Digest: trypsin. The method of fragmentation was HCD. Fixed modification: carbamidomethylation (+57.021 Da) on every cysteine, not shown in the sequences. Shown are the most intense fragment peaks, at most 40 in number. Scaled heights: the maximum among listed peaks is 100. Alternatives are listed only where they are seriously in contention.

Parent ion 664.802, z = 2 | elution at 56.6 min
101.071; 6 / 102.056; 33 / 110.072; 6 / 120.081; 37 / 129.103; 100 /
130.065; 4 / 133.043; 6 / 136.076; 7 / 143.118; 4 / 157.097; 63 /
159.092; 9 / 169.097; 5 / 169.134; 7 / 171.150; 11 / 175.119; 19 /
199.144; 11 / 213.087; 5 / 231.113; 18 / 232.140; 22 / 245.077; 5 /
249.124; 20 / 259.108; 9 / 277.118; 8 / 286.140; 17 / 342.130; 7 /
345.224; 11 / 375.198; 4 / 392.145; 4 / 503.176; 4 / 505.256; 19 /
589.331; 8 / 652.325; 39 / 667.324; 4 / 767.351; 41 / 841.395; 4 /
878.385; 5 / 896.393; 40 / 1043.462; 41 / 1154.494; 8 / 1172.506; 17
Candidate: GVEFEDFCLGR 99%
PTMs: only the fixed ones | Theoretical neutral mass: 1327.5867 Da | Backbone bonds with an ion: 9 of 10 | Neutral mass: 1327.589 Da
Peak assignments: 102.056 -> immonium E, 120.081 -> immonium F, 129.103 -> a2, 133.043 -> immonium C(cam), 157.097 -> b2, 175.119 -> y1, 232.140 -> y2, 245.077 -> internal ED, 249.124 -> internal EF-28, 259.108 -> internal EF-18, 277.118 -> internal EF, 286.140 -> b3, 345.224 -> y3, 392.145 -> internal FED, 505.256 -> y4, 652.325 -> y5, 767.351 -> y6, 878.385 -> y7-18, 896.393 -> y7, 1043.462 -> y8, 1154.494 -> b10, 1172.506 -> y9